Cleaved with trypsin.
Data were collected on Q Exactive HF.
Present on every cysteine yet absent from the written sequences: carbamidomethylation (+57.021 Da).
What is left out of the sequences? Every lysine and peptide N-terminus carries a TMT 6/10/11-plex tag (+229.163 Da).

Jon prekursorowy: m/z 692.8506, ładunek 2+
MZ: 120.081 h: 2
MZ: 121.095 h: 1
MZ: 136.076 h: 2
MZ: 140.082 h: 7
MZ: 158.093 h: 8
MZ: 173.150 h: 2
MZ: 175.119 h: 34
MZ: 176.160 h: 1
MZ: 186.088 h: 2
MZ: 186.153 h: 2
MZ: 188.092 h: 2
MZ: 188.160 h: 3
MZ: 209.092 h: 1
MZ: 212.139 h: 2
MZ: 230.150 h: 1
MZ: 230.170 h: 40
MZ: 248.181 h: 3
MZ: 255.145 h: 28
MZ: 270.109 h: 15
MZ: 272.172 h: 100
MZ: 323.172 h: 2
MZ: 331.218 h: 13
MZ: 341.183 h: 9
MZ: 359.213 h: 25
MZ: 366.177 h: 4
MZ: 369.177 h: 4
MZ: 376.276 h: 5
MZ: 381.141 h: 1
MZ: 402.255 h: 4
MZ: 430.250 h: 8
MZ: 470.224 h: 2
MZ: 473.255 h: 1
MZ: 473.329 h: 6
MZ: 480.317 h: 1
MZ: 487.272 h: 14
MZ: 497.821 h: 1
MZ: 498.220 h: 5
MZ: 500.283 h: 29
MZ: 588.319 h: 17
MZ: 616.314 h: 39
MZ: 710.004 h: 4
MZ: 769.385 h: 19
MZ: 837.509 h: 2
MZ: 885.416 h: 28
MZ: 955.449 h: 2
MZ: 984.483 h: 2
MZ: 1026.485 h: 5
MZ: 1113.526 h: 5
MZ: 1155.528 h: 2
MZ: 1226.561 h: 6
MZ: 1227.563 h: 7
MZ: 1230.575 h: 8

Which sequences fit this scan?
EAGEPGDVEPR (prob. 99%)

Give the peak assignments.
158.093 [y1-NH3], 175.119 [y1], 230.170 [whole tag], 255.145 [y2-NH3], 270.109 [int PGD], 272.172 [y2], 331.218 [a1], 359.213 [b1], 369.177 [int PGDV], 402.255 [a2], 430.250 [b2], 487.272 [b3], 498.220 [int PGDVE], 500.283 [y4], 588.319 [a4], 616.314 [b4], 769.385 [y7], 885.416 [b7], 955.449 [y9], 984.483 [b8], 1026.485 [y10], 1113.526 [b9]